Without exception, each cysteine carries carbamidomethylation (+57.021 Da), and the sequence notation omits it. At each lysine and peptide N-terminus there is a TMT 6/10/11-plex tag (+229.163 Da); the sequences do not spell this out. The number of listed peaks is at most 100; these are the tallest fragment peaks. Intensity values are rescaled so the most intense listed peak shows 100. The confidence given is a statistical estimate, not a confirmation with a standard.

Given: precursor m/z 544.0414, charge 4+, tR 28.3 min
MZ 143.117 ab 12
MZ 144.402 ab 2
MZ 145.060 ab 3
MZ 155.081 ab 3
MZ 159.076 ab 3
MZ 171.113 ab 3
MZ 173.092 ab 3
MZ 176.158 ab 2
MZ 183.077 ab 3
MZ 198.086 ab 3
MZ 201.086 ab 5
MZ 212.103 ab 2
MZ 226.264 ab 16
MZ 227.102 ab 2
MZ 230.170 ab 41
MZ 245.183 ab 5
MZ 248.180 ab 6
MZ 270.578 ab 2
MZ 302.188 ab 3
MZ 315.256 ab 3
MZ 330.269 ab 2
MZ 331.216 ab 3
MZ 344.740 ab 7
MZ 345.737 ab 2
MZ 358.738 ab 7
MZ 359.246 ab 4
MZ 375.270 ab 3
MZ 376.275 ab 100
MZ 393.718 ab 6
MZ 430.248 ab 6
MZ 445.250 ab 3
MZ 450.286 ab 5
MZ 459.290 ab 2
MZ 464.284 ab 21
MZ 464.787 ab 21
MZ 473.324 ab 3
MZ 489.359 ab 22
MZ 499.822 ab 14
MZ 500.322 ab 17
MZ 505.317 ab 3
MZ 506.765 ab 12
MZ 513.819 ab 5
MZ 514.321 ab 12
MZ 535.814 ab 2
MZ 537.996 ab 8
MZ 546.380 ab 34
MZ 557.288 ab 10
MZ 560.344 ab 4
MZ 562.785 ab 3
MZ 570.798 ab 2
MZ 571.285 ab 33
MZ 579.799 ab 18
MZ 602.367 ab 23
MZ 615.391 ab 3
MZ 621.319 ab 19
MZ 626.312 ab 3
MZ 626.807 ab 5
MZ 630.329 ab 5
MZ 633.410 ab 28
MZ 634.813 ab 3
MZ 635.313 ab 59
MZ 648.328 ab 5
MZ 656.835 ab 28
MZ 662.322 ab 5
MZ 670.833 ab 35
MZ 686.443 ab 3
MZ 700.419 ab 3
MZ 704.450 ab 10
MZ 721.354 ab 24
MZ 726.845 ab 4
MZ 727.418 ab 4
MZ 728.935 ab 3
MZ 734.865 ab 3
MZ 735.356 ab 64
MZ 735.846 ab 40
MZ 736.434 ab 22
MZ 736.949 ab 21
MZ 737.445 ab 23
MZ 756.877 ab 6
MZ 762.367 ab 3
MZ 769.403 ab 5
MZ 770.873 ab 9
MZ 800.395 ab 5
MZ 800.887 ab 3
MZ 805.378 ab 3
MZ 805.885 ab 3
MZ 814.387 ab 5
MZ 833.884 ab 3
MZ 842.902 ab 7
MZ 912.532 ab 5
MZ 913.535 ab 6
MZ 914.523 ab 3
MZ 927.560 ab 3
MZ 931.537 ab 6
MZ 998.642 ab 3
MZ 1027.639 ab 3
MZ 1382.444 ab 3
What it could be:
* AEAERPEEQAEASGLK, very strong, 99%
Formula: C86[13C]8H155N23[15N]2O33; Precursor mass error: -2.9 ppm; Intensity explained: 53%; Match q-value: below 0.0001; Source protein: A-kinase anchor protein 12 (AKAP12, Q02952); Observed mass: 2172.136 Da; Order not fixed by the main ion series: A1-E2, A3-E4, P6-E7
Fragment matches:
* 143.117 = internal-GL-CO
* 145.060 = internal-SG
* 159.076 = internal-AS
* 171.113 = internal-GL
* 173.092 = internal-EA-CO
* 183.077 = internal-EA-H2O
* 201.086 = internal-EA
* 227.102 = internal-PE
* 230.170 = tag ion
* 245.183 = y2++
* 359.246 = y1-NH3+
* 376.275 = y1+
* 393.718 = b5++
* 430.248 = b2+
* 489.359 = y2+
* 506.765 = b7++
* 546.380 = y3+
* 571.285 = b8++
* 626.312 = b9-H2O++
* 626.807 = b9-NH3++
* 630.329 = b4+
* 633.410 = y4+
* 635.313 = b9++
* 662.322 = b10-NH3++
* 670.833 = b10++
* 686.443 = y5-H2O+
* 704.450 = y5+
* 726.845 = b11-NH3++
* 735.356 = b11++
* 762.367 = b12-NH3++
* 769.403 = b5-NH3+
* 770.873 = b12++
* 805.378 = b13-H2O++
* 805.885 = b13-NH3++
* 814.387 = b13++
* 842.902 = b14++

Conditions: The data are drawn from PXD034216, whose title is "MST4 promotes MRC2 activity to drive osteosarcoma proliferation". Taxonomy: Homo sapiens. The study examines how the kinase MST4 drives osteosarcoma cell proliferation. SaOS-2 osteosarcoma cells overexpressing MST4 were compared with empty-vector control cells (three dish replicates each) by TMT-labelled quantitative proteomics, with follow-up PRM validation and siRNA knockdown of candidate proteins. The sample: strain: SaOS-2; material: osteosarcoma cells; tmt mix: MST4 overexpression and empty vector control, three replicates each. The digestion used trypsin. Peptides were fragmented with HCD and the spectra were recorded on Orbitrap Fusion.